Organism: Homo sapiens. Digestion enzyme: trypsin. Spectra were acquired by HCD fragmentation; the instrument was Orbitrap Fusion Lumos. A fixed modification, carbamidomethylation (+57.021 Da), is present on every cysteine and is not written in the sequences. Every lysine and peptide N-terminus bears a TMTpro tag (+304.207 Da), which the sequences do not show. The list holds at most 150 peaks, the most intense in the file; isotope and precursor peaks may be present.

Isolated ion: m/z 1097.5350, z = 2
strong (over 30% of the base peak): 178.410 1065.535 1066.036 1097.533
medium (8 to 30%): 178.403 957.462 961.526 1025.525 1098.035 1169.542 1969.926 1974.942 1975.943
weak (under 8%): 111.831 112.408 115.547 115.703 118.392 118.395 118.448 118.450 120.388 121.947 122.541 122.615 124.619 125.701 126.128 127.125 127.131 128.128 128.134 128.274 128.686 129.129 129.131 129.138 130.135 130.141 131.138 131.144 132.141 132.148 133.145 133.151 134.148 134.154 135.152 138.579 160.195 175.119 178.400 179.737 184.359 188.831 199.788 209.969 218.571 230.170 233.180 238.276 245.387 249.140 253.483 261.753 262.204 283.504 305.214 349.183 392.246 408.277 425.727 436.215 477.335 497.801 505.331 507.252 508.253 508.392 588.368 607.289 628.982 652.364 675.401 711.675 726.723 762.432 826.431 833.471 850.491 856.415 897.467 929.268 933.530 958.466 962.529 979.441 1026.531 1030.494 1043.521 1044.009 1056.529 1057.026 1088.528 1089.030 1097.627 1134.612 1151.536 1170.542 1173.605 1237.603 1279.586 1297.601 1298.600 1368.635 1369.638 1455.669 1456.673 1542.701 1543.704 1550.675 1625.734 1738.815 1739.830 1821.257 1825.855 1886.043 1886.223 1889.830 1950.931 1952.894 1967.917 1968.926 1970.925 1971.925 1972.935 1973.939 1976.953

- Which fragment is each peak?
  y1 +R: 175.119
y3 +SS: 349.183
y4 +S: 436.215
y5 +A: 507.252
y8 +SYV: 856.415
y9 +T: 957.462
y11 +PD: 1169.542
y12 +Q: 1297.601
y13 +A: 1368.635
y14 +S: 1455.669
y15 +S: 1542.701
b1 +S: 392.246
b2 +L: 505.331
b3 +M[Oxidation]: 652.364
b5 +SS: 826.431
b6 +A: 897.467
b7 +Q: 1025.525
b9 +PD: 1237.603
y11-H2O: 1151.536
y12-H2O: 1279.586
y16-CH4SO: 1625.734
y17-CH4SO: 1738.815
b3-CH4SO: 588.368
b4-CH4SO: 675.401
b5-CH4SO: 762.432
b6-CH4SO: 833.471
b7-CH4SO: 961.526
b9-CH4SO: 1173.605
a2: 477.335
precursor-CH4SO(2+): 1065.535
precursor-H2O(2+): 1088.528
precursor(2+): 1097.533
tag ion: 305.214
reporter: 126.128
reporter: 127.125
reporter: 127.131
reporter: 128.128
reporter: 128.134
reporter: 129.129
reporter: 129.131
reporter: 129.138
reporter: 130.135
reporter: 130.141
reporter: 131.138
reporter: 131.144
reporter: 132.141
reporter: 132.148
reporter: 133.145
reporter: 133.151
reporter: 134.148
reporter: 134.154
reporter: 135.152
y5 iso1: 508.253
y9 iso1: 958.466
b7-CH4SO iso1: 962.529
b7 iso1: 1026.531
precursor-CH4SO(2+) iso1: 1066.036
precursor-H2O(2+) iso1: 1089.030
precursor(2+) iso1: 1098.035
y11 iso1: 1170.542
y12 iso1: 1298.600
y13 iso1: 1369.638
y14 iso1: 1456.673
y15 iso1: 1543.704
y17-CH4SO iso1: 1739.830

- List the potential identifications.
  SLM[Oxidation]SSAQPDTSYVASSSR (prob. 0.99)

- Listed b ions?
  b1, b2, b3, b5, b6, b7 and b9.

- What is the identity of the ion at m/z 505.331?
  m/z 505.331 is assigned as b2, that is, the first 2 residues (SL), charge 1+.

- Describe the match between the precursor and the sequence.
  Theoretical m/z 1097.5345; mass error +0.5 ppm.

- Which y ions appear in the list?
  y1, y3, y4, y5, y8, y9, y11, y12, y13, y14 and y15.